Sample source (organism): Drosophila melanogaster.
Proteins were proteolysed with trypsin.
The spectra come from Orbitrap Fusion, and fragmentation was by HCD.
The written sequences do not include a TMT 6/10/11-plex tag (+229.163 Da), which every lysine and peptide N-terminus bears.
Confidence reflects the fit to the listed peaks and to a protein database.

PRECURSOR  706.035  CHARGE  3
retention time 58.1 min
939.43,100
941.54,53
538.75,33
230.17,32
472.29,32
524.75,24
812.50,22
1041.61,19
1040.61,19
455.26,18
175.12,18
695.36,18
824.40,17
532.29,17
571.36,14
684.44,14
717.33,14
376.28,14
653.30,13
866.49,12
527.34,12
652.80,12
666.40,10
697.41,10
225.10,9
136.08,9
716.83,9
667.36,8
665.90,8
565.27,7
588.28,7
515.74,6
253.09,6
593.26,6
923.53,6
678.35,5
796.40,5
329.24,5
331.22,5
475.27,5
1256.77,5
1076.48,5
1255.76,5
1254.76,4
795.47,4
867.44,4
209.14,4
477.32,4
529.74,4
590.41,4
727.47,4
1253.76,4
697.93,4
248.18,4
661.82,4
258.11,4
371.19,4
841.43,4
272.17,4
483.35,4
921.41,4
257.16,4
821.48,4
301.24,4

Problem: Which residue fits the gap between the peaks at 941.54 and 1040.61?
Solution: For a gap of 99.07, the match is valine (V), with residue mass 99.07.

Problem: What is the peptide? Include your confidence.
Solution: TGSGYEDHVEQLVPTVR - near certain

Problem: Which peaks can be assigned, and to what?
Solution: [(939.43, "b7"), (941.54, "y8"), (538.75, "b8++"), (230.17, "intact tag"), (472.29, "y4"), (812.50, "y7"), (1041.61, "y9 isotope"), (1040.61, "y9"), (455.26, "y4-NH3"), (175.12, "y1"), (695.36, "b5"), (824.40, "b6"), (532.29, "b4"), (571.36, "y5"), (684.44, "y6"), (717.33, "b11++ isotope"), (653.30, "b10++ isotope"), (652.80, "b10++"), (225.10, "DH-CO internal"), (136.08, "imm. Y"), (716.83, "b11++"), (667.36, "a5"), (588.28, "b9++"), (253.09, "DH internal"), (923.53, "y8-H2O"), (796.40, "a6"), (331.22, "b1"), (475.27, "b3"), (1076.48, "b8"), (795.47, "y7-NH3"), (529.74, "b8-H2O++"), (258.11, "EQ internal"), (371.19, "EQL internal"), (921.41, "b7-H2O"), (257.16, "y2-NH3")]

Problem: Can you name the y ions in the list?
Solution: y1, y4, y5, y6, y7, y8 and y9.

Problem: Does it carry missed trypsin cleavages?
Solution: Zero missed sites.

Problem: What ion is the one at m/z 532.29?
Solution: m/z 532.29 = b4; the first 4 residues (TGSG), charge 1+.